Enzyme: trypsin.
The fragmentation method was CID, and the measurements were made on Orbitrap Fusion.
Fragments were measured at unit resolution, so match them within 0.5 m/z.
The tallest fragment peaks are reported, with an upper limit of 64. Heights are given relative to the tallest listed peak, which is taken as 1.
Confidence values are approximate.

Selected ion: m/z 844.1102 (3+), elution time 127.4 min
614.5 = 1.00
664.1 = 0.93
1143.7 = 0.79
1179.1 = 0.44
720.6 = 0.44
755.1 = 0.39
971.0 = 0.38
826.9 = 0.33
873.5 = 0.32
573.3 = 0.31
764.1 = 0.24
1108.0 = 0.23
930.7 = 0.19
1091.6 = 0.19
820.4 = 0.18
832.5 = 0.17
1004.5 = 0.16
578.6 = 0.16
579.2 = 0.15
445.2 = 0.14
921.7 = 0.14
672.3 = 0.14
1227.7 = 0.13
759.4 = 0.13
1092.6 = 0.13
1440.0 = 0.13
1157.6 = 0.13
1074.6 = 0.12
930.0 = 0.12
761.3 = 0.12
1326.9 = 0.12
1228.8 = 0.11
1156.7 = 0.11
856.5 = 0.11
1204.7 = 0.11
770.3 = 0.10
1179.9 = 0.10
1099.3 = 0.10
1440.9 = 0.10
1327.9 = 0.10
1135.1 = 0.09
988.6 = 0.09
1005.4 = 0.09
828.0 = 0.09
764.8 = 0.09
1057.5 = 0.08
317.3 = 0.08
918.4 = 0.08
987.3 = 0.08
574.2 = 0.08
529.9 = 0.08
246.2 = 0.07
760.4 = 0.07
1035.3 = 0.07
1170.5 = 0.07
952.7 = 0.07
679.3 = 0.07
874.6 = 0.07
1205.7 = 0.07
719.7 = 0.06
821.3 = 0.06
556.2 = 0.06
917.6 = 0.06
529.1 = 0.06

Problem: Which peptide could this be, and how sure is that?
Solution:
  (tmt)-ALAEQEADVAVLSMNSVQQAAR, 99%

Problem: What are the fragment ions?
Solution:
  246.2 y2+
  317.3 y3+
  445.2 y4+
  556.2 y5-NH3+
  573.3 y5+
  574.2 y5+ iso1
  614.5 b4+
  664.1 b11++
  672.3 y6+
  720.6 b12++
  755.1 b13-H2O++
  759.4 y7+
  760.4 y7+ iso1
  764.1 b13++
  820.4 b14-H2O++
  856.5 y8-NH3+
  873.5 y8+
  874.6 y8+ iso1
  930.0 b16++
  1004.5 y9+
  1005.4 y9+ iso1
  1057.5 b8+
  1074.6 y10-NH3+
  1091.6 y10+
  1092.6 y10+ iso1
  1108.0 b19++
  1156.7 b9+
  1179.1 b21++
  1204.7 y11+
  1205.7 y11+ iso1
  1227.7 b10+
  1228.8 b10+ iso1
  1326.9 b11+
  1327.9 b11+ iso1
  1440.0 b12+
  1440.9 b12+ iso1

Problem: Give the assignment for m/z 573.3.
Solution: m/z 573.3, ion y5+, the last 5 residues (QQAAR), charge 1+.

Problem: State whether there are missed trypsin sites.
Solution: No, none.